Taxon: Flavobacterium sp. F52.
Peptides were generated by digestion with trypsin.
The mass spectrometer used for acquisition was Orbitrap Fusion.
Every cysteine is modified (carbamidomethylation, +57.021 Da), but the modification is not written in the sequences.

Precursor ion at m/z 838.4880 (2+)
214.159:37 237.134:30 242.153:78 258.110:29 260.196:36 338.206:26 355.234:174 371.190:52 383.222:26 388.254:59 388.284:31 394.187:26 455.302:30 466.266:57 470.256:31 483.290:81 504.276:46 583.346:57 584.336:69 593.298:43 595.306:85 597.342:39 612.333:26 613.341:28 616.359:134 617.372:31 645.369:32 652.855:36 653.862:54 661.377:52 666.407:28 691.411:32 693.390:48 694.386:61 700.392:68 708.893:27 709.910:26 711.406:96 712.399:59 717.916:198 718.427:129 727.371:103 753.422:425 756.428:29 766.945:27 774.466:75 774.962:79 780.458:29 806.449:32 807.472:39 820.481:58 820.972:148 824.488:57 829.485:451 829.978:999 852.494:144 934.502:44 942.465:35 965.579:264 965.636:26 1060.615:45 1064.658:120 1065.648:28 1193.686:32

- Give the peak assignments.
  260.196 is y(2); 388.254 is y(3); 616.359 is y(5); 753.422 is y(6); 852.494 is y(7); 965.579 is y(8); 1064.658 is y(9); 1193.686 is y(10); 597.342 is y(10)^2; 661.377 is y(11)^2; 717.916 is y(12)^2; 774.466 is y(13)^2; 242.153 is b(2); 355.234 is b(3); 483.290 is b(4); 612.333 is b(5); 711.406 is b(6); 824.488 is b(7); 1060.615 is b(9); 708.893 is b(12)^2; 652.855 is y(11)-17^2; 338.206 is b(3)-17; 466.266 is b(4)-17; 595.306 is b(5)-17; 693.390 is b(6)-18; 694.386 is b(6)-17; 807.472 is b(7)-17; 700.392 is b(12)-17^2; 756.428 is b(13)-18^2; 214.159 is a(2); 584.336 is a(5); 829.485 is prec-18^2; 829.978 is prec-17^2; 237.134 is int. VH; 258.110 is int. QE; 371.190 is int. LQE; 774.962 is y(13)^2+i

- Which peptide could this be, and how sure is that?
  #1 QLLQEVLVHLDQLK (confidence 99%)

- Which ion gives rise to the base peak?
  m/z 829.978 is identified as prec-17^2, representing the whole peptide after loss of ammonia.

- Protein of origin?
  Phenylalanine-4-hydroxylase (phhA, A0AAC9GI71, Flavobacterium anhuiense), residues 549 to 562; number of other genes with the same peptide: 2.

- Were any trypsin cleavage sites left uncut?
  No.

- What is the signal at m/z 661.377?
  You are looking at y(11)^2 at m/z 661.377, which corresponds to the last 11 residues (QEVLVHLDQLK), charge 2+.